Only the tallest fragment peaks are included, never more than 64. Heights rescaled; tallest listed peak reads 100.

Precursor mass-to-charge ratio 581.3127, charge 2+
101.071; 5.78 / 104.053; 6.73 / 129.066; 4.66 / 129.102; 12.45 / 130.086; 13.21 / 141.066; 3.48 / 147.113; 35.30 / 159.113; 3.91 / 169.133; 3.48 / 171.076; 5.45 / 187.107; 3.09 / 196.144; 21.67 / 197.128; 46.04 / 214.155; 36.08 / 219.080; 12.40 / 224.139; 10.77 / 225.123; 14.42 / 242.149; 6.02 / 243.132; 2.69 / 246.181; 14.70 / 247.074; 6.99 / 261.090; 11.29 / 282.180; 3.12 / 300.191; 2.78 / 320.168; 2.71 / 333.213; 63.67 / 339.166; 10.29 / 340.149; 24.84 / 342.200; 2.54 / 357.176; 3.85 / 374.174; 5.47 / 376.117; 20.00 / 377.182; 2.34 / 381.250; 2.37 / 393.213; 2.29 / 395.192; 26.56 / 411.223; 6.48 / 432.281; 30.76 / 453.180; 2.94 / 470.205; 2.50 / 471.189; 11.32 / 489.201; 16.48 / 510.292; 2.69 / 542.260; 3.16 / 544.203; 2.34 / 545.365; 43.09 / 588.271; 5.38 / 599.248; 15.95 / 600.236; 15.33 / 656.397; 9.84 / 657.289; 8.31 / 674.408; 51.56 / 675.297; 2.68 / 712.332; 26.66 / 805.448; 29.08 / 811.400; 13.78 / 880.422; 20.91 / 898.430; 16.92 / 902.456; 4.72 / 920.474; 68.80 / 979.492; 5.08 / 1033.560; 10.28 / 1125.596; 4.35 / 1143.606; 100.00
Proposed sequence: QLDMELVSVK
Chance of being right: 99%
Could also be: none in contention
PTMs: none | Elemental formula: C50H88N12O17S | Calculated mass: 1160.6111 Da | Precursor mass error: -0.2 ppm | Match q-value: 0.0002 | Measured neutral mass: 1160.611 Da | Order not fixed by the main ion series: none
Explained peaks: a1 = 101.071, imm(M) = 104.053, y1-H2O = 129.102, y1-NH3 = 130.086, y1 = 147.113, internal VS-CO = 159.113, internal VS = 187.107, a2 = 214.155, internal DM-CO = 219.080, b2-H2O = 224.139, b2-NH3 = 225.123, b2 = 242.149, internal EL = 243.132, y2 = 246.181, internal DM = 247.074, internal ME = 261.090, internal LVS-H2O = 282.180, internal LVS = 300.191, y3 = 333.213, b3-H2O = 339.166, b3-NH3 = 340.149, internal ELV = 342.200, b3 = 357.176, internal MEL = 374.174, internal DME = 376.117, y4 = 432.281, b4-H2O = 470.205, b4-NH3 = 471.189, internal LDME = 489.201, y5 = 545.365, b5-H2O = 599.248, b5-NH3 = 600.236, y6-H2O = 656.397, y6 = 674.408, b6-H2O = 712.332, y7 = 805.448, b7-H2O = 811.400, b8-H2O = 898.430, y8-H2O = 902.456, y8 = 920.474, y9 = 1033.560

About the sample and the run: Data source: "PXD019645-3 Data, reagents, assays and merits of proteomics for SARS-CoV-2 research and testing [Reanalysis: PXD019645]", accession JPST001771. Proteins were digested with trypsin. Source instrument: Orbitrap Fusion Lumos.